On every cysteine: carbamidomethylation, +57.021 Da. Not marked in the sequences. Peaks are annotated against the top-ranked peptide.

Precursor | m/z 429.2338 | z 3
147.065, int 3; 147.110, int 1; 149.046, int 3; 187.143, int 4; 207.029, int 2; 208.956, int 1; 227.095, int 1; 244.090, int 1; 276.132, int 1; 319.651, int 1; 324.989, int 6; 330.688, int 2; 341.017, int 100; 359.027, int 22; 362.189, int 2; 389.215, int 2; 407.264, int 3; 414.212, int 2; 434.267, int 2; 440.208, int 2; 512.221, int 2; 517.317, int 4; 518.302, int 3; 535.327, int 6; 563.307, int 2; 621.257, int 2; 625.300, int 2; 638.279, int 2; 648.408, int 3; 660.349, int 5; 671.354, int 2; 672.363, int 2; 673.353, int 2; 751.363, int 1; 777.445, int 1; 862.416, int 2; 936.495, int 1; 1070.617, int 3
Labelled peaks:
407.26	y3
535.33	y4
648.41	y5
777.45	y6
638.28	b5
319.65	b5^2+
751.36	b6
518.30	y4-17
362.19	b3-18
621.26	b5-17
862.42	b7-17
Leading candidate: KHNEEIQFLK (probable)
Mods: none; Chemical formula: C58H92N16O17; Calculated monoisotopic mass: 1284.6826 Da; Explained intensity: 13%; Cleavages seen: 4 of 9; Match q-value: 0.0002; Neutral mass: 1284.680 Da; Order not fixed by the main ion series: K1-E4, F8-K10

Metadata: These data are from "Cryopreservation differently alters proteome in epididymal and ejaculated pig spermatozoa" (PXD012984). Material from Sus scrofa domesticus was analysed. Enzyme used for proteolysis: trypsin. Instrument = TripleTOF 5600.